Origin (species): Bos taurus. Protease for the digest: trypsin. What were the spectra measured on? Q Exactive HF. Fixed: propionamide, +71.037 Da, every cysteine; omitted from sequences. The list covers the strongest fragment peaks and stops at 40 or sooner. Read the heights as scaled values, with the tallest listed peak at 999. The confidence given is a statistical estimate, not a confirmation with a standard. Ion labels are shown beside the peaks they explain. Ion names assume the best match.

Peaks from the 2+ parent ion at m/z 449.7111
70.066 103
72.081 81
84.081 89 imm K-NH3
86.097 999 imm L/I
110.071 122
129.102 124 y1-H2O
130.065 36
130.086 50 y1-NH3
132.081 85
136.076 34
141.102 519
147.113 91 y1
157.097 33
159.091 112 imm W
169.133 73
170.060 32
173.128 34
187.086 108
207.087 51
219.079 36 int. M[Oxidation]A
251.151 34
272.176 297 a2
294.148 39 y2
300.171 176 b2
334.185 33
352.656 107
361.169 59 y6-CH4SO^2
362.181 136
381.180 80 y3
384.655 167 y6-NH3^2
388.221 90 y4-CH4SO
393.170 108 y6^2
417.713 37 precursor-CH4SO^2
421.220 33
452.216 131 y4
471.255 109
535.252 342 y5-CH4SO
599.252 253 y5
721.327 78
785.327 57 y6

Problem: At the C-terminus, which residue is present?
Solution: Lysine [K].

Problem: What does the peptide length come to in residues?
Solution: Length: 7 residues.

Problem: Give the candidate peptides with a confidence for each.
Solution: LWM[Oxidation]ASM[Oxidation]K
Est. probability: 99%

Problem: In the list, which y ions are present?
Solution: y1, y2, y3, y4, y5 and y6.

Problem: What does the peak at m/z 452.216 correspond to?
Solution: m/z 452.216 is assigned as y4, that is, the last 4 residues (ASMK), charge 1+.